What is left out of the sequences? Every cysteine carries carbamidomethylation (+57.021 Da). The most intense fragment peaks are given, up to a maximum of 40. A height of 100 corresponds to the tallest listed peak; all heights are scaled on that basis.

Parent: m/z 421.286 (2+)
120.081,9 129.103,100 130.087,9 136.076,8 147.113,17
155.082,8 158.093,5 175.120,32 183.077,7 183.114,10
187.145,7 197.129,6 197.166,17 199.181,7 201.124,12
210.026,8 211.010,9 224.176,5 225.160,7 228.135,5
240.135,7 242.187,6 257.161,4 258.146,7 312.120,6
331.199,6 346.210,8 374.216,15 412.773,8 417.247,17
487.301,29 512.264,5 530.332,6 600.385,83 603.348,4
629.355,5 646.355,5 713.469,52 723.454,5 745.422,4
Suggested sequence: KLLLAQR
Estimated confidence: almost certain, 99%
PTMs: none
Formula: C38H72N12O9
Theoretical neutral mass: 840.5545 Da
Explained intensity: 42%
Bond coverage: 5 of 6
Protein match: A-kinase anchor protein 17A (AKAP17A, Q02040)
Position in protein: 362-368
Species: Homo sapiens
Observed mass: 840.557 Da
Order taken from the database: A5-Q6
Fragment ions:
120.081,9[n/a] 129.103,100[n/a] 130.087,9[n/a] 136.076,8[n/a] 147.113,17[n/a]
155.082,8[n/a] 158.093,5[y1-NH3] 175.120,32[y1] 183.077,7[n/a] 183.114,10[n/a]
187.145,7[n/a] 197.129,6[n/a] 197.166,17[n/a] 199.181,7[n/a] 201.124,12[n/a]
210.026,8[n/a] 211.010,9[n/a] 224.176,5[b2-H2O] 225.160,7[b2-NH3] 228.135,5[n/a]
240.135,7[n/a] 242.187,6[b2] 257.161,4[n/a] 258.146,7[n/a] 312.120,6[n/a]
331.199,6[n/a] 346.210,8[n/a] 374.216,15[y3] 412.773,8[precursor-NH3(2+)] 417.247,17[n/a]
487.301,29[y4] 512.264,5[n/a] 530.332,6[n/a] 600.385,83[y5] 603.348,4[n/a]
629.355,5[n/a] 646.355,5[n/a] 713.469,52[y6] 723.454,5[n/a] 745.422,4[n/a]

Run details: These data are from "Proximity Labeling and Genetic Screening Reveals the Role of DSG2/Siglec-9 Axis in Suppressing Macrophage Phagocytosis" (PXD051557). The specimen is from Homo sapiens. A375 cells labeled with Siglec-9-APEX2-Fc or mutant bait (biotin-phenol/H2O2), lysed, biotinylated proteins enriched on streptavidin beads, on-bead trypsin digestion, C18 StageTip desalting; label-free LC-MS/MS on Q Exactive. Proteolytic enzyme: trypsin. MS/MS on Q Exactive, fragmentation by HCD.